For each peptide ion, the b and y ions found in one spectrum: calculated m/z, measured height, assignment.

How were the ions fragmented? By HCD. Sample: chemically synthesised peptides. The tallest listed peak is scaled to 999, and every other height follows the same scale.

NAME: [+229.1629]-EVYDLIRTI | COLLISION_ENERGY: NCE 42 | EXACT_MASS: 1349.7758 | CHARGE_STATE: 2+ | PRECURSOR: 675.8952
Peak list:
132.102 = 30 y1
233.150 = 100 y2
359.213 = 400 b1
389.251 = 70 y3
458.281 = 260 b2
502.335 = 210 y4
559.824 = 90 b7++
610.348 = 20 b8++
615.419 = 440 y5
621.345 = 110 b3
730.446 = 40 y6
736.371 = 999 b4
849.456 = 330 b5
893.509 = 60 y7
962.540 = 80 b6
992.578 = 90 y8

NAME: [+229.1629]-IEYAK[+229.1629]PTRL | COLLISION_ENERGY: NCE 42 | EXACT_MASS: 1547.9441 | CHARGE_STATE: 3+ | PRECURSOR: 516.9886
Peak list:
132.102 = 40 y1
288.203 = 60 y2
343.254 = 330 b1
389.251 = 20 y3
422.284 = 20 y5++
457.803 = 60 y6++
472.297 = 480 b2
486.303 = 230 y4
532.331 = 999 b5++
539.335 = 140 y7++
580.858 = 20 b6++
603.856 = 290 y8++
631.381 = 170 b7++
635.360 = 230 b3
706.397 = 150 b4
843.561 = 20 y5
914.598 = 30 y6
1077.662 = 40 y7
1206.704 = 50 y8

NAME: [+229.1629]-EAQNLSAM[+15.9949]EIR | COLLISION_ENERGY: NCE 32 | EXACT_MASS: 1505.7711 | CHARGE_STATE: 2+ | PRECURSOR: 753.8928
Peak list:
175.119 = 500 y1
288.203 = 999 y2
359.213 = 562 b1
417.246 = 62 y3
430.250 = 312 b2
558.308 = 250 b3
672.351 = 375 b4
785.435 = 375 b5
872.468 = 312 b6
943.505 = 250 b7
949.477 = 62 y8
1077.536 = 62 y9
1090.540 = 62 b8
1148.573 = 125 y10
1219.583 = 250 b9
1332.667 = 62 b10

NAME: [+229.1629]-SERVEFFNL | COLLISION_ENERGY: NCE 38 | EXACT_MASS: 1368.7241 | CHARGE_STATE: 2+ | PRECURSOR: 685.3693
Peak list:
132.102 = 100 y1
246.145 = 270 y2
317.202 = 90 b1
351.211 = 70 b4++
393.213 = 60 y3
415.732 = 889 b5++
446.245 = 170 b2
462.751 = 20 y7++
489.266 = 430 b6++
540.282 = 20 y4
562.801 = 559 b7++
602.346 = 80 b3
619.822 = 999 b8++
701.414 = 30 b4
830.457 = 160 b5
924.494 = 90 y7
977.525 = 120 b6
1053.536 = 30 y8
1124.594 = 100 b7
1238.637 = 40 b8

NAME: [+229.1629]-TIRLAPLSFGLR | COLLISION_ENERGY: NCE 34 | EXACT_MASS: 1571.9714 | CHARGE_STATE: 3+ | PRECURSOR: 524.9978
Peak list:
175.119 = 466 y1
300.705 = 400 b3++
331.218 = 67 b1
357.247 = 67 b4++
392.766 = 133 b5++
395.235 = 200 y7++
444.302 = 133 b2
492.293 = 133 y4
497.834 = 133 b7++
541.350 = 333 b8++
579.325 = 400 y5
614.884 = 200 b9++
643.395 = 999 b10++
692.409 = 200 y6
699.937 = 266 b11++
789.462 = 733 y7
860.499 = 200 y8
973.583 = 200 y9
1285.783 = 67 b10

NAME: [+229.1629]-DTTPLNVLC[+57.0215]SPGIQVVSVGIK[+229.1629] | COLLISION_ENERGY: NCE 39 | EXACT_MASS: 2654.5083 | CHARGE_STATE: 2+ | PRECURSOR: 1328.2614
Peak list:
345.197 = 509 b1
376.276 = 799 y1
446.245 = 480 b2
489.360 = 200 y2
546.381 = 899 y3
547.292 = 999 b3
644.345 = 30 b4
645.450 = 240 y4
732.482 = 579 y5
757.429 = 330 b5
831.550 = 280 y6
843.495 = 150 y14++
871.472 = 829 b6
930.619 = 150 y7
970.541 = 450 b7
1058.677 = 100 y8
1083.625 = 230 b8
1171.761 = 30 y9
1228.783 = 20 y10
1243.655 = 110 b9
1325.835 = 180 y11
1330.687 = 80 b10
1412.867 = 50 y12
1484.762 = 20 b12
1572.898 = 30 y13
1597.846 = 10 b13

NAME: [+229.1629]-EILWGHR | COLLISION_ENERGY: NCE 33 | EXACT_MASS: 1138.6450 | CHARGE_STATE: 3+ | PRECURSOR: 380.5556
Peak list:
156.593 = 40 y2++
175.119 = 310 y1
185.103 = 30 y3++
278.143 = 20 y4++
312.178 = 90 y2
359.213 = 859 b1
369.199 = 759 y3
472.297 = 999 b2
555.279 = 480 y4
585.381 = 310 b3
668.363 = 30 y5

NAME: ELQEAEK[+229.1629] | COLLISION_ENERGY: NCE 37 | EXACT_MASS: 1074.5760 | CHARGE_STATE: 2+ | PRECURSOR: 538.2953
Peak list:
243.134 = 80 b2
371.193 = 120 b3
376.276 = 939 y1
505.318 = 929 y2
576.355 = 999 y3
705.398 = 799 y4
833.457 = 160 y5